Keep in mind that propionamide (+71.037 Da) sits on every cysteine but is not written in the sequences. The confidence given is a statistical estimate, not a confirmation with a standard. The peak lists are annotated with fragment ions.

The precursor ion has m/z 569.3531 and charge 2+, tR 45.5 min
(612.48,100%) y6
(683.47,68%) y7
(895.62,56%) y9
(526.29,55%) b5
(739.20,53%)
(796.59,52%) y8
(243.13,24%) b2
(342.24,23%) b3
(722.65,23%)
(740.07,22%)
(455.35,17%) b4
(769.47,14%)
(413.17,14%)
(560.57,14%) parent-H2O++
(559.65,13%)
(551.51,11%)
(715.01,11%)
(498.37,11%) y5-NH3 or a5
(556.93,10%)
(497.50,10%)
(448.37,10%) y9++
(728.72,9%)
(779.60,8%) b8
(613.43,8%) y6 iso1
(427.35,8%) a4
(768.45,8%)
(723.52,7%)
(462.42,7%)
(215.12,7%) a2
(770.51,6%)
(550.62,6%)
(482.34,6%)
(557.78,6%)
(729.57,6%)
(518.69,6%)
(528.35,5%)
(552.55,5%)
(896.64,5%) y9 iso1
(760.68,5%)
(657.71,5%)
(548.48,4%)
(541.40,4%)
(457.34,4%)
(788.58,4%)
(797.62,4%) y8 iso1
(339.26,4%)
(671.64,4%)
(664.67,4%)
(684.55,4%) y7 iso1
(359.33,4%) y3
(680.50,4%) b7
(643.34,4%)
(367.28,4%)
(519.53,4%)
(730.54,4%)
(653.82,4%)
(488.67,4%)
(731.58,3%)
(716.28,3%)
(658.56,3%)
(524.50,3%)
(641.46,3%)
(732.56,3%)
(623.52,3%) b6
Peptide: IEVIAPGVIAR
Confidence: 0.99
Mass error: -0.1 ppm; Bond coverage: 7 of 10; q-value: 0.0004

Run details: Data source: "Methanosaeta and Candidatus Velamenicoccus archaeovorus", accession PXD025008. Conditions of this sample: run type: fraction series; organism: Methanosaeta and Candidatus Velamenicoccus archaeovorus (enrichment culture); material: cells; medium: methanogenic medium with limonene as carbon source; fraction: gel slice 10. Enzyme used for proteolysis: trypsin. Instrument: LTQ Orbitrap Velos, CID. Expect fragment mass errors of up to 0.5 m/z.